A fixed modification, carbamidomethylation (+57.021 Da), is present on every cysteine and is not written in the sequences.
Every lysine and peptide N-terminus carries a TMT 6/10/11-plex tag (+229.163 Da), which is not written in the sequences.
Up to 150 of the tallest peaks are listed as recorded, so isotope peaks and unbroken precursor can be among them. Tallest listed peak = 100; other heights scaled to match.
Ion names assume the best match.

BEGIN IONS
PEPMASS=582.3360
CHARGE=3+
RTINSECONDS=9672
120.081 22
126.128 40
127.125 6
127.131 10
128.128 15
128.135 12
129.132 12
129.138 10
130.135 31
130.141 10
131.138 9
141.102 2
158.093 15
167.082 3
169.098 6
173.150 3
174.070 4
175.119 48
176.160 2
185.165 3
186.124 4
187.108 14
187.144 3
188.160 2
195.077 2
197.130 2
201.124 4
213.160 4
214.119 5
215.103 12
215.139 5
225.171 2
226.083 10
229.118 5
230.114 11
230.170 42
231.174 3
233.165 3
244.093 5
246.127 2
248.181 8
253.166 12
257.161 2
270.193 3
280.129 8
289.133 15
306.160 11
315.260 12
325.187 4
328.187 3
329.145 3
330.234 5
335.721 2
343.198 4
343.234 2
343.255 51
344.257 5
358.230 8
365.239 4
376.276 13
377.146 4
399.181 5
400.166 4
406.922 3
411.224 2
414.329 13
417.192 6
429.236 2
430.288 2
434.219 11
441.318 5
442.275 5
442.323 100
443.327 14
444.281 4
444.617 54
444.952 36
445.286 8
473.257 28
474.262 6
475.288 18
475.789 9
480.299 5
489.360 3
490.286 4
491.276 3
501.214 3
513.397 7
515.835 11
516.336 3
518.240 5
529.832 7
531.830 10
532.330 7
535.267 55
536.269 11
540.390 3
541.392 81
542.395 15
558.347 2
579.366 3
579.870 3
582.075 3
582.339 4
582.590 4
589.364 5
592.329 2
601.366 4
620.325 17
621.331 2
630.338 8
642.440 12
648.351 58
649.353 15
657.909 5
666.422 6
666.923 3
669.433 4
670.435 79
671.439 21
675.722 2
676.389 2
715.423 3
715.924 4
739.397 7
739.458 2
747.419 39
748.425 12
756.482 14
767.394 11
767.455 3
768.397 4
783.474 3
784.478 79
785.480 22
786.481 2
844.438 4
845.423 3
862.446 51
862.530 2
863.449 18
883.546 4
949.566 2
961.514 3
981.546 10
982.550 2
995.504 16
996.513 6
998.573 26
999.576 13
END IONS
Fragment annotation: 175.119 -> y1+ +R | 306.160 -> y2+ +M | 434.219 -> y3+ +Q | 535.267 -> y4+ +T | 648.351 -> y5+ +L | 747.419 -> y6+ +V | 862.446 -> y7+ +D | 961.514 -> y8+ +V | 343.255 -> b1+ +L | 442.323 -> b2+ +V | 541.392 -> b3+ +V | 670.435 -> b4+ +E | 784.478 -> b5+ +N | 883.546 -> b6+ +V | 998.573 -> b7+ +D | 158.093 -> y1-NH3+ | 289.133 -> y2-NH3+ | 417.192 -> y3-NH3+ | 518.240 -> y4-NH3+ | 630.338 -> y5-H2O+ | 844.438 -> y7-H2O+ | 845.423 -> y7-NH3+ | 767.455 -> b5-NH3+ | 981.546 -> b7-NH3+ | 315.260 -> a1+ | 414.329 -> a2+ | 513.397 -> a3+ | 642.440 -> a4+ | 756.482 -> a5+ | 185.165 -> VL-CO internal | 186.124 -> NV-CO internal | 187.108 -> VD-CO internal | 187.144 -> LT-CO internal | 197.130 -> LT-H2O internal | 201.124 -> VE-CO internal | 213.160 -> VL internal | 214.119 -> NV internal | 215.103 -> VD internal | 215.139 -> LT internal | 226.083 -> EN-H2O internal | 229.118 -> VE internal | 230.114 -> TQ internal | 244.093 -> EN internal | 325.187 -> LTQ-H2O internal | 328.187 -> VVE internal | 329.145 -> NVD internal | 343.198 -> LTQ internal | 429.236 -> DVLT internal | 230.170 -> intact tag | 126.128 -> reporter | 127.125 -> reporter | 127.131 -> reporter | 128.128 -> reporter | 128.135 -> reporter | 129.132 -> reporter | 129.138 -> reporter | 130.135 -> reporter | 130.141 -> reporter | 131.138 -> reporter | 231.174 -> intact tag M+1 | 344.257 -> b1+ M+1 | 443.327 -> b2+ M+1 | 536.269 -> y4+ M+1 | 542.395 -> b3+ M+1 | 649.353 -> y5+ M+1 | 671.439 -> b4+ M+1 | 748.425 -> y6+ M+1 | 785.480 -> b5+ M+1 | 786.481 -> b5+ M+2 | 863.449 -> y7+ M+1 | 982.550 -> b7-NH3+ M+1 | 999.576 -> b7+ M+1
Peptide candidates:
- LVVENVDVLTQMR: probable
PTMs: only the fixed ones
Explained intensity: 72%
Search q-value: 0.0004
Protein match: Nck-associated protein 1 (NCKAP1, Q9Y2A7)
Position in protein: 869-881
Organism: Homo sapiens
Residues whose order the peaks leave open: none

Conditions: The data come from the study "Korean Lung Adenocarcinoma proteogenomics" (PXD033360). Origin (species): Homo sapiens. Sample conditions: material: lung tissue; clinical group: never-smoker lung adenocarcinoma without EGFR or ALK alteration; extract: tryptic peptides, high-pH reversed-phase fraction, global proteome; fraction: 5. Proteolytic enzyme: trypsin. MS2 spectra: HCD, acquired on Q Exactive.